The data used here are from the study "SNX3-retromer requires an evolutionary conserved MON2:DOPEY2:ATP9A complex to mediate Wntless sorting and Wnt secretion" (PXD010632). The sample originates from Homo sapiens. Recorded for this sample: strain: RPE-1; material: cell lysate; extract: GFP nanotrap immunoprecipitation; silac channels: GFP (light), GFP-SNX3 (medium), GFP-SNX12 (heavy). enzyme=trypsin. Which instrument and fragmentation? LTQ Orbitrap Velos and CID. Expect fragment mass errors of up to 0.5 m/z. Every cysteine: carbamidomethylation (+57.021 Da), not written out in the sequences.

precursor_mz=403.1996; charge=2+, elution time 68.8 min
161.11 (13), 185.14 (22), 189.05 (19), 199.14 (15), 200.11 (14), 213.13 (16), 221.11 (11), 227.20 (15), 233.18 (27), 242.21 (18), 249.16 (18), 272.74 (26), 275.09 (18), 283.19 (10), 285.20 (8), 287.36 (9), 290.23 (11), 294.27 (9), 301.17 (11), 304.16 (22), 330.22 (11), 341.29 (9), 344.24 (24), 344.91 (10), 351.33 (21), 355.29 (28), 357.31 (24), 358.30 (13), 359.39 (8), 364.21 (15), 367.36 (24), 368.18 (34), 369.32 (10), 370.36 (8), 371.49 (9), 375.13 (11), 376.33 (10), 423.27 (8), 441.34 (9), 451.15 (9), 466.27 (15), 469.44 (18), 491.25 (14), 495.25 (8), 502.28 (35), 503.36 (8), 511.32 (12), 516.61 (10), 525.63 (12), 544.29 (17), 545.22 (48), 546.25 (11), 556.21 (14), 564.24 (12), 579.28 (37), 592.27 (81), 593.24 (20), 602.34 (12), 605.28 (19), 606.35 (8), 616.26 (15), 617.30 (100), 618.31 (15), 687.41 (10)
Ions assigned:
185.14  y(1) +R[Label:13C(6)15N(4)]
242.21  y(2) +G
355.29  y(3) +I
502.28  y(4) +F
617.30  y(5) +D
189.05  b(2) +GM
304.16  b(3) +D
451.15  b(4) +F
564.24  b(5) +I
161.11  a(2)
503.36  y(4) 13C
618.31  y(5) 13C
Putative IDs:
  GMDFIGR[Label:13C(6)15N(4)] (prob. 99%)
Modified residues: a heavy SILAC label on R7
Matched intensity: 26%
Bond coverage: 5 of 6
Protein match: Pyruvate dehydrogenase phosphatase regulatory subunit, mitochondrial (PDPR, Q8NCN5)
Protein positions: 746-752
Observed mass: 804.385 Da
Residues the ladder does not order: G1-M2